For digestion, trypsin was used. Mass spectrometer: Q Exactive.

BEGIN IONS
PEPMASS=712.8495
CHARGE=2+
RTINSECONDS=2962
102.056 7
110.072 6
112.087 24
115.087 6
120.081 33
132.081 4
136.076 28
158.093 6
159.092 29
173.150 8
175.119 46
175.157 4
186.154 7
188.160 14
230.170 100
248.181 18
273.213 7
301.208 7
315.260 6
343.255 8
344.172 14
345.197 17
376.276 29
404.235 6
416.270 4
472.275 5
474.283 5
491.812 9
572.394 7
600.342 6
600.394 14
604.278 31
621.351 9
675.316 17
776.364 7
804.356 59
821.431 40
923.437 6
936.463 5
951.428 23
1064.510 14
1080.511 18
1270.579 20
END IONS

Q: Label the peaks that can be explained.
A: 175.119 y1 +R, 474.283 y3 +LW, 621.351 y4 +F, 821.431 y6 +AE, 936.463 y7 +D, 1080.511 y9 +SG, 345.197 b1 +[+229.1629]-D, 604.278 b4 +SGD, 675.316 b5 +A, 804.356 b6 +E, 951.428 b7 +F, 1064.510 b8 +L, 158.093 y1-NH3, 344.172 y2-NH3, 404.235 a2, 776.364 a6, 923.437 a7, 102.056 imm. E, 112.087 imm. R-NH3, 120.081 imm. F, 159.092 imm. W, 230.170 cleaved tag

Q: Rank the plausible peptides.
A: [+229.1629]-DSGDAEFLWR (prob. 99%)

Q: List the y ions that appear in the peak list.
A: y1, y3, y4, y6, y7 and y9.

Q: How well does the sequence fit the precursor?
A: m/z (calc) = 712.8540; error = -6.3 ppm.